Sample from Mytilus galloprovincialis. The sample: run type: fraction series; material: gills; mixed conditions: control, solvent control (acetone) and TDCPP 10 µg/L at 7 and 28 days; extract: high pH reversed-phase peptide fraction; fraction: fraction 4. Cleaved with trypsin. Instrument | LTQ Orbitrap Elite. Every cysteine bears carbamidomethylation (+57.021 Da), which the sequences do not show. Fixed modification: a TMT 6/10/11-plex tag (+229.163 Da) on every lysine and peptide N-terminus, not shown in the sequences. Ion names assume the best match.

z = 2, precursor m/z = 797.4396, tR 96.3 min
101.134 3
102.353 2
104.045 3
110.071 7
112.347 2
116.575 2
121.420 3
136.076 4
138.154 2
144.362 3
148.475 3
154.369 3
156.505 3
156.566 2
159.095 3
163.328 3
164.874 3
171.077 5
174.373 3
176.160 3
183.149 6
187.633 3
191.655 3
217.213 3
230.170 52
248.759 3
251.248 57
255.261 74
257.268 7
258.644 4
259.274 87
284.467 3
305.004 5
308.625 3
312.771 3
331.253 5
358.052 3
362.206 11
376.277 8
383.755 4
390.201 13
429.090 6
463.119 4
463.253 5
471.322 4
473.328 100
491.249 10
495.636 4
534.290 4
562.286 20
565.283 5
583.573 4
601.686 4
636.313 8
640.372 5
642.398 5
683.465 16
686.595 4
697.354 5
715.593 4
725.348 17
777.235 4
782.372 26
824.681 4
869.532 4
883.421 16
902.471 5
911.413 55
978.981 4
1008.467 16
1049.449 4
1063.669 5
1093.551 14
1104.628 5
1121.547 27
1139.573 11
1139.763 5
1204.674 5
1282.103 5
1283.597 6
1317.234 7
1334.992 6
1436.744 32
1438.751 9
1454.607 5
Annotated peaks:
376.277,y1 +K
473.328,y2 +P
683.465,y4 +PI
869.532,y6 +GE
1204.674,y9 +TAY
390.201,b1 +C
491.249,b2 +T
562.286,b3 +A
725.348,b4 +Y
782.372,b5 +G
911.413,b6 +E
1008.467,b7 +P
1121.547,b8 +I
362.206,a1
463.253,a2
534.290,a3
697.354,a4
883.421,a6
1093.551,a8
136.076,imm. Y
230.170,cleaved tag
Sequence: CTAYGEPIPK
Est. probability: 99%
Competing matches: none close
Precursor error: +0.5 ppm
Source protein: Neural cell adhesion molecule (MGAL_10B029499, A0A8B6EE91)
Residues: 325-334